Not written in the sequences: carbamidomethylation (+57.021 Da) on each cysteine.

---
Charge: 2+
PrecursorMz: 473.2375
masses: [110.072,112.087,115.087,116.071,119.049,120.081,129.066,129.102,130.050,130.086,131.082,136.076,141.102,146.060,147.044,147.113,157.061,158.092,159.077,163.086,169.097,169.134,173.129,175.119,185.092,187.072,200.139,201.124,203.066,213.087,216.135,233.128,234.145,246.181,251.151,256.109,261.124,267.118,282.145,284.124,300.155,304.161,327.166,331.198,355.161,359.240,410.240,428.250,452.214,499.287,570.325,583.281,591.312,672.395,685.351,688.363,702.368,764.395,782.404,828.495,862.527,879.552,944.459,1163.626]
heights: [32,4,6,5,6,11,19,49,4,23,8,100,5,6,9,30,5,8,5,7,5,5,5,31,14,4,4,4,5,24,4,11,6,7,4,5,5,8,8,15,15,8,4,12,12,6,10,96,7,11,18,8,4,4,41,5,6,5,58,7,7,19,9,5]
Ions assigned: {"y(1)": 147.113, "y(2)": 234.145, "y(3)": 331.198, "y(4)": 428.250, "y(5)": 499.287, "y(6)": 570.325, "y(7)": 685.351, "y(8)": 782.404, "b(2)": 261.124, "y(1)-H2O": 129.102, "y(1)-NH3": 130.086, "y(2)-H2O": 216.135, "y(4)-H2O": 410.240, "y(8)-H2O": 764.395, "a(2)": 233.128, "internal AP-CO": 141.102, "internal DA-CO": 159.077, "internal AP": 169.097, "internal PS": 185.092, "internal DA": 187.072, "internal PD": 213.087, "internal PPS": 282.145, "internal PDA": 284.124, "internal PDAA": 355.161, "internal PDAAP": 452.214, "immonium Y": 136.076}
Proposed sequence: YPDAAPPSK (99%)
PTMs: none
Elemental formula: C43H64N10O14
Mass error: +0.1 ppm
Bond coverage: 8 of 8
Observed mass: 944.460 Da
Residues the ladder does not order: none

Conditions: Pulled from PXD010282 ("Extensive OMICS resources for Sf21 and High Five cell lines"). The study covers Spodoptera frugiperda and Trichoplusia ni. Sample conditions: strain: Sf21; material: cells; extract: tryptic peptides, high pH reversed-phase prefractionated; method: MaxQuant Andromeda peak list, HCD FTMS. Proteolysis: trypsin. Peaks come from MaxQuant's processed lists, in which most multiply charged fragments are given as 1+.